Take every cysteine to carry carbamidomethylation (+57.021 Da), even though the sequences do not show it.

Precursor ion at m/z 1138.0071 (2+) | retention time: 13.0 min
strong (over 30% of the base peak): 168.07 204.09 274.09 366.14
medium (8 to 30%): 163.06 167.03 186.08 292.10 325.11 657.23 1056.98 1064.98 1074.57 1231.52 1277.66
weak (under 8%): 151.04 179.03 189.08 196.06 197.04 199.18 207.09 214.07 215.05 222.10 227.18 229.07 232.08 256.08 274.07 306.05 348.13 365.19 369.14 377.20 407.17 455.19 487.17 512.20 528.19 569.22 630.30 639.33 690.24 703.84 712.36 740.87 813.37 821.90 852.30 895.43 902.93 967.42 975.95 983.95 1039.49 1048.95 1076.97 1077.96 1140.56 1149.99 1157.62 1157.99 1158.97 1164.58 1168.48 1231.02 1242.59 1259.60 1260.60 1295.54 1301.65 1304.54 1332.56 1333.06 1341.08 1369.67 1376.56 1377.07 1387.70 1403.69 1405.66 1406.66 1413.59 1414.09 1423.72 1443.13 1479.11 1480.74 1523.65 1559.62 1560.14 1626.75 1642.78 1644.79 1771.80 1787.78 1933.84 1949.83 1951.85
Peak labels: 377.20 -> y3; 227.18 -> b2; 199.18 -> a2; 168.07 -> HexNAc-2H2O oxonium; 186.08 -> HexNAc-H2O oxonium; 204.09 -> HexNAc oxonium; 366.14 -> HexHexNAc oxonium; 512.20 -> HexHexNAcFuc oxonium; 528.19 -> Hex2HexNAc oxonium; 639.33 -> Y1++; 712.36 -> Y1+Fuc++; 740.87 -> Y2++; 821.90 -> Y3++; 902.93 -> Y4++; 983.95 -> Y5++; 1074.57 -> Y0; 1277.66 -> Y1; 1423.72 -> Y1+Fuc; 1480.74 -> Y2; 1642.78 -> Y3
Possible identities:
  LIDNNKTEK plus an N-glycan near 1200 Da; its composition is open | 90%
Measured neutral mass: 2274.000 Da

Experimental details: Proteolysis was carried out with trypsin. Ions fragmented via HCD.